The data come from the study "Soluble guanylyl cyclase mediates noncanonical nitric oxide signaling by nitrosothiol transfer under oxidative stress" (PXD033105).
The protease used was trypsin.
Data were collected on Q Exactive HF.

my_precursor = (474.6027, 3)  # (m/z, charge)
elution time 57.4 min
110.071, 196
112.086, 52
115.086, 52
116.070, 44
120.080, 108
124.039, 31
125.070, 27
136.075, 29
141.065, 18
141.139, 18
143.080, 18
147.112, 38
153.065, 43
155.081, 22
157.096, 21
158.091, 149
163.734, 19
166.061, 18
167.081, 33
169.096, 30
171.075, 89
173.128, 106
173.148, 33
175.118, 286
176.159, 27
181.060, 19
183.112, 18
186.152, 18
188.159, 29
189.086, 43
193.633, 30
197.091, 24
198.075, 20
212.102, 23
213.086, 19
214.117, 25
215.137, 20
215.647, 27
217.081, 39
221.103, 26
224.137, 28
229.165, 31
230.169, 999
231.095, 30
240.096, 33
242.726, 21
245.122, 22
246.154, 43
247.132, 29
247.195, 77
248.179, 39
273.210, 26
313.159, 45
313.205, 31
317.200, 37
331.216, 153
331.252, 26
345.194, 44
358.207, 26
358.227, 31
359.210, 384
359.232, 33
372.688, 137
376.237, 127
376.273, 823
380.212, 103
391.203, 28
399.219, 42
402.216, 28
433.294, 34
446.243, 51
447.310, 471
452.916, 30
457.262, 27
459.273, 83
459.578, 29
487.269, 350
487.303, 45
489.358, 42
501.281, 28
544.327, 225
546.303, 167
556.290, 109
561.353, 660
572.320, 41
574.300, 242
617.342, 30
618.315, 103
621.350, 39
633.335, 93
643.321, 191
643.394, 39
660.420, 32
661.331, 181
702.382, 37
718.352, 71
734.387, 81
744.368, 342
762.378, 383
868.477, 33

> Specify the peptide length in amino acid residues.
A total of 9 residues.

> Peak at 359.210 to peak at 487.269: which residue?
Peak-to-peak difference 128.059; matches glutamine (Q), residue mass 128.059.

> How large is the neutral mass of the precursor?
By the relation M = (m/z − 1.00728) × 3, M is 1420.786 Da.

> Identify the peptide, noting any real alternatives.
[TMT6plex]-EQSSTVNAK[TMT6plex] (confidence 99%)

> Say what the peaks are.
230.169 = cleaved tag | 376.273 = y1 | 561.353 = y3 | 447.310 = y2 | 359.210 = b1 | 762.378 = b5 | 487.269 = b2 | 744.368 = b5-H2O | 574.300 = b3 | 544.327 = y3-NH3 | 643.321 = b4-H2O | 661.331 = b4 | 546.303 = a3 | 331.216 = a1 | 556.290 = b3-H2O | 633.335 = a4 | 171.075 = internal-ST-H2O | 459.273 = a2 | 734.387 = a5 | 189.086 = internal-ST | 643.394 = y4-NH3 | 660.420 = y4 | 215.647 = y2-NH3++ | 214.117 = internal-VN

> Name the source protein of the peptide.
ATP-binding cassette sub-family F member 3 (Abcf3, Q8K268, Mus musculus), residues 113 to 121 (other genes whose proteins hold it: 1).

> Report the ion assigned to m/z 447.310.
At m/z 447.310: y2, corresponding to the last 2 residues (AK), charge 1+.